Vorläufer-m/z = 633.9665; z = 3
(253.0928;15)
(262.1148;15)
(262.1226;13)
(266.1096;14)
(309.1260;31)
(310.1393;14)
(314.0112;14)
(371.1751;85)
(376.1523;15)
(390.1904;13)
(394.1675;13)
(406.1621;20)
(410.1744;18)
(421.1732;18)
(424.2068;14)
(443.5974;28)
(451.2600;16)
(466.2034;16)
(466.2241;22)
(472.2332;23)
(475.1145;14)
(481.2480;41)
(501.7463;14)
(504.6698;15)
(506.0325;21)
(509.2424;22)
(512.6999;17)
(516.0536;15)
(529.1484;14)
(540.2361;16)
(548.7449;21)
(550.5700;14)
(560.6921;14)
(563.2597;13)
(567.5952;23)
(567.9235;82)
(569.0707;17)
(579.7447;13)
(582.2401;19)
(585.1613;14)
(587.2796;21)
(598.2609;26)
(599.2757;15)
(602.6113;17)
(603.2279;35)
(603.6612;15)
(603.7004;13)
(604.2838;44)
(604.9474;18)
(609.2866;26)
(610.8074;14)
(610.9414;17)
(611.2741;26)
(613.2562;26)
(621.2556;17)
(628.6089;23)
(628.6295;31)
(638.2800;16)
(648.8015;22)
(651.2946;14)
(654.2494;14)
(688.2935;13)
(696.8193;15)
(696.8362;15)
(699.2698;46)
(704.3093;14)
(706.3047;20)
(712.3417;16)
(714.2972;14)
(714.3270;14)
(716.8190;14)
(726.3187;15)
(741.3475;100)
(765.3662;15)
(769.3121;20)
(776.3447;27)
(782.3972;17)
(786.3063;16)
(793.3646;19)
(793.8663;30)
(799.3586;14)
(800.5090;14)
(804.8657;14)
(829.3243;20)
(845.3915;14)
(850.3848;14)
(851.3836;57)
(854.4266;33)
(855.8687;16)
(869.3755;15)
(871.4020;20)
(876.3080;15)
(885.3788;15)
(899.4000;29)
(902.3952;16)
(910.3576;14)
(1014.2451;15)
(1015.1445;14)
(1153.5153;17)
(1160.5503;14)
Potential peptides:
1) SLNGHEFNFIHDVNEK [0.99]
Mods: none | Monoisotopic mass: 1898.8911 Da | Explained intensity: 26% | Bonds covered: 9 of 15 | Order not fixed by the main ion series: S1-L2, G4-H5, F7-N8, D12-V13, N14-K16
Assignments: 741.3475 (y6) | 371.1751 (y6++) | 604.2838 (y5) | 481.2480 (a5) | 854.4266 (y7) | 309.1260 (internal NGH) | 793.8663 (y13++ iso1) | 899.4000 (b8) | 472.2332 (y4-NH3) | 509.2424 (b5) | 648.8015 (b11++) | 793.3646 (y13++) | 621.2556 (b6-NH3) | 638.2800 (b6) | 850.3848 (y14++) | 390.1904 (y3)

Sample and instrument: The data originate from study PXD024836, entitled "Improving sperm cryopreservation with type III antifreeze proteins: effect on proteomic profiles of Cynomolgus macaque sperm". Conditions of this sample: organism: Macaca fascicularis; material: sperm. The protease here was trypsin. Spectrometer: timsTOF Pro.